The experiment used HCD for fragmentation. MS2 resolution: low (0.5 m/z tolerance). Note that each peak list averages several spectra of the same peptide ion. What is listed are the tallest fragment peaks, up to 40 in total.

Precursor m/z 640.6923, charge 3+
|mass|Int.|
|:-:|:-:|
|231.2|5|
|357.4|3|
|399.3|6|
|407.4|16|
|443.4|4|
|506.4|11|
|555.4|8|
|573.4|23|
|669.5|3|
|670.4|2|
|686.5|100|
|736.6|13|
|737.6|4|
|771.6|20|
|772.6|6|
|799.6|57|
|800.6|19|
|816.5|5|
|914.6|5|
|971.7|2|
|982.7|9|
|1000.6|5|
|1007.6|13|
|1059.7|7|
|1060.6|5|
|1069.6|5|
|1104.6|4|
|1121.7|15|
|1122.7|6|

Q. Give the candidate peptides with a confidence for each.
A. SRLESLINSSPVMVFIK
Reliability: 0.99

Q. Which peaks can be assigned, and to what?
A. {"407.4": "y3", "506.4": "y4", "736.6": "y6", "1007.6": "y9", "1121.7": "y10", "357.4": "b3", "573.4": "b5", "686.5": "b6", "799.6": "b7", "1000.6": "b9", "816.5": "y7-NH3", "1104.6": "y10-NH3", "555.4": "b5-H2O", "669.5": "b6-NH3", "982.7": "b9-H2O", "1069.6": "b10-H2O", "771.6": "a7", "737.6": "y6 13C", "800.6": "b7 13C", "1122.7": "y10 13C"}